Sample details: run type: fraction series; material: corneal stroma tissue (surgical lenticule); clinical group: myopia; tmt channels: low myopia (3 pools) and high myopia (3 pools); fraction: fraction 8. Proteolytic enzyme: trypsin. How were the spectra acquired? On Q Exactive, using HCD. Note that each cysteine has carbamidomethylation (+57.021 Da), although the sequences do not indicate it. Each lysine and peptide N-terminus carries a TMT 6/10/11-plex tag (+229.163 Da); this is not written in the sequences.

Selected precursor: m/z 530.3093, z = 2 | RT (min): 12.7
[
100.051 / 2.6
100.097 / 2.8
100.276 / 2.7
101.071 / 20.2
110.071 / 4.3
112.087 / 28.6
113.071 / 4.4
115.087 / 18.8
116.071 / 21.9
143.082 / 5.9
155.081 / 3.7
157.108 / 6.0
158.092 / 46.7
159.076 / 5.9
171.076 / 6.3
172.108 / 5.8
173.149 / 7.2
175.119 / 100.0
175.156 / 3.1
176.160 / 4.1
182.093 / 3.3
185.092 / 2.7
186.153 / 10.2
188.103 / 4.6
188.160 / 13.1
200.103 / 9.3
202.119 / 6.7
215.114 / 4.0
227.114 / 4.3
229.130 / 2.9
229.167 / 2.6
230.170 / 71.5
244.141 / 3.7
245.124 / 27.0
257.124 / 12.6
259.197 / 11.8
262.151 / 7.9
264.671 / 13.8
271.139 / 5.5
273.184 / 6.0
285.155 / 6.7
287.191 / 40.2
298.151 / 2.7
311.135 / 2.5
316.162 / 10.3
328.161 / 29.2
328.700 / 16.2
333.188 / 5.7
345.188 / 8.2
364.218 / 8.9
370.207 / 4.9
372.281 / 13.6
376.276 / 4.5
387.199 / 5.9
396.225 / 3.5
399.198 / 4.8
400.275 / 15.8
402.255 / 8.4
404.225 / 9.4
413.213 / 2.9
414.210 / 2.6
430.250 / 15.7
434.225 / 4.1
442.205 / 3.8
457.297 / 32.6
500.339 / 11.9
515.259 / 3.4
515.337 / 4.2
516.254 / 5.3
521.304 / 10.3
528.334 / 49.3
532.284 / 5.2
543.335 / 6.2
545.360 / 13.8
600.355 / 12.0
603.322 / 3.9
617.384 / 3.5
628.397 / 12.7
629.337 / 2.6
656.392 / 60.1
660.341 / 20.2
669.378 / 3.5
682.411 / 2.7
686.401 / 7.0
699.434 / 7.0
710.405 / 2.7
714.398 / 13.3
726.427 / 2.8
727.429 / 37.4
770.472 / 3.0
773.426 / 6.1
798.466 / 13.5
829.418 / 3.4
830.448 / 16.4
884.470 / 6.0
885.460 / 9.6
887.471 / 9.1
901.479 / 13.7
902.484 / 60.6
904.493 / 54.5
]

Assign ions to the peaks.
m/z 101.071: immonium Q
m/z 112.087: immonium R-NH3
m/z 115.087: internal-AA-CO
m/z 143.082: internal-AA
m/z 157.108: y1-H2O
m/z 158.092: y1-NH3
m/z 159.076: internal-AS
m/z 172.108: internal-AQ-CO
m/z 175.119: y1
m/z 200.103: internal-AQ
m/z 230.170: whole tag
m/z 244.141: y2-H2O
m/z 245.124: y2-NH3
m/z 257.124: internal-GAQ
m/z 259.197: a1
m/z 262.151: y2
m/z 271.139: internal-AQA
m/z 287.191: b1
m/z 316.162: y3-NH3
m/z 328.161: internal-GAQA
m/z 333.188: y3
m/z 370.207: internal-LGAQ
m/z 372.281: a2
m/z 387.199: y4-NH3
m/z 400.275: b2
m/z 404.225: y4
m/z 457.297: b3
m/z 500.339: a4
m/z 515.259: y5-NH3
m/z 521.304: precursor-H2O++
m/z 528.334: b4
m/z 532.284: y5
m/z 603.322: y6
m/z 628.397: a5
m/z 656.392: b5
m/z 660.341: y7
m/z 699.434: a6
m/z 710.405: b6-NH3
m/z 727.429: b6
m/z 770.472: a7
m/z 773.426: y8
m/z 798.466: b7

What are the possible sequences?
GLGAQAASR (99%)

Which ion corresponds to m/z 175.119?
Peak at m/z 175.119, assigned y1: the last residue (R), charge 1+.